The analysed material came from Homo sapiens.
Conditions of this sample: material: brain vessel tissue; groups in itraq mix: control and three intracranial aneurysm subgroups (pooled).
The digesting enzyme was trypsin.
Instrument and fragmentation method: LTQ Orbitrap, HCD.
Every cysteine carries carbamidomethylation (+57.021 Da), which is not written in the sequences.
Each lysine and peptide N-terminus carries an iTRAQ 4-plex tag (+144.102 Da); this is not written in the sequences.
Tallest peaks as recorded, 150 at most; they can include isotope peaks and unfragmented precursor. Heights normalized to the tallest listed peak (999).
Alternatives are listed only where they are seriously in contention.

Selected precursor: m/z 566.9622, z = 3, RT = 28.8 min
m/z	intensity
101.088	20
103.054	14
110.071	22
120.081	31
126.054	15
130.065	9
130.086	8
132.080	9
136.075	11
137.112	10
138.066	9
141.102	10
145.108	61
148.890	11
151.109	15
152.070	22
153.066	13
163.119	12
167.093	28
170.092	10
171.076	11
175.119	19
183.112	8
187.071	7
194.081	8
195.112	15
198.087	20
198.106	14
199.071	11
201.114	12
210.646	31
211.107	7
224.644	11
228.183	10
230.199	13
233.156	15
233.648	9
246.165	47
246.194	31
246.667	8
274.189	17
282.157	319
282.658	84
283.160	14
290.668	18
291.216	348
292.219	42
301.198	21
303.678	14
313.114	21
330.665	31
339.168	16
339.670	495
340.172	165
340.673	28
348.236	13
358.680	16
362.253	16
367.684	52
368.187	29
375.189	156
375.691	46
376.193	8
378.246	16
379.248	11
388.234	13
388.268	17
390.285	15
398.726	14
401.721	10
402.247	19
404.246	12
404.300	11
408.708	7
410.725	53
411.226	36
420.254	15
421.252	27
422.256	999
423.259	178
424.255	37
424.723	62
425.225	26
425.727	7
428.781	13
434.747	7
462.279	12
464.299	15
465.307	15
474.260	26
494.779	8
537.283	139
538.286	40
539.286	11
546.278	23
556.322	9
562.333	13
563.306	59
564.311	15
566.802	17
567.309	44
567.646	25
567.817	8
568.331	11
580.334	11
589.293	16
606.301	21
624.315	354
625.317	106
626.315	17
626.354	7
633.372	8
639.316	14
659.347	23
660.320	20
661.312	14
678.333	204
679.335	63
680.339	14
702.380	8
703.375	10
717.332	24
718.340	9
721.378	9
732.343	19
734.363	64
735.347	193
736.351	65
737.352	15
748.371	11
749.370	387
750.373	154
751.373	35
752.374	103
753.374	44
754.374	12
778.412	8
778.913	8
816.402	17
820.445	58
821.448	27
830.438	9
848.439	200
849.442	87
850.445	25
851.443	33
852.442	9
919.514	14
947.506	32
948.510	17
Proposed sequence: RFDDAVVQSDMK
Conf.: 99%
Modifications: only the fixed ones
Chemical formula: C67[13C]6H119N19[15N]2O23S
Backbone bonds with an ion: 11 of 11
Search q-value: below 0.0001
Organism: Homo sapiens
Measured neutral mass: 1697.865 Da
Order taken from the database: none
Peak identities: 422.26 y2+, 339.67 b4++, 749.37 b5+, 624.32 y4+, 291.22 y1+, 282.16 b3++, 678.33 b4+, 848.44 b6+, 735.35 y5-NH3+, 423.26 y2+ 13C, 340.17 b4++ 13C, 375.19 b5++, 750.37 b5+ 13C, 537.28 y3+, 625.32 y4+ 13C, 752.37 y5+, 849.44 b6+ 13C, 282.66 b3++ 13C, 736.35 y5-NH3+ 13C, 734.36 y5-H2O+, 679.34 b4+ 13C, 424.72 b6++, 145.11 intact tag, 563.31 b3+, 820.45 a6+, 367.68 y5-H2O++, 375.69 b5++ 13C, 753.37 y5+ 13C, 292.22 y1+ 13C, 538.29 y3+ 13C, 751.37 b5+ 13C2, 851.44 y6+, 947.51 b7+, 120.08 imm. F, 330.67 b4-H2O++, 368.19 y5-H2O++ 13C, 340.67 b4++ 13C2, 821.45 a6+ 13C, 425.23 b6++ 13C, 474.26 b7++, 850.45 b6+ 13C2, 546.28 b3-NH3+, 606.30 y4-H2O+, 660.32 b4-H2O+, 732.34 b5-NH3+, 626.32 y4+ 13C2, 274.19 y1-NH3+, 948.51 b7+ 13C, 737.35 y5-NH3+ 13C2, 151.11 b1++, 564.31 b3+ 13C, 639.32 b10++, 680.34 b4+ 13C2, 919.51 a7+, 283.16 b3++ 13C2, 661.31 b4-NH3+, 404.25 y2-H2O+, 754.37 y5+ 13C2, 539.29 y3+ 13C2, 224.64 b2++, 852.44 y6+ 13C, 721.38 a5+, 376.19 b5++ 13C2, 187.07 int. DA, 425.73 b6++ 13C2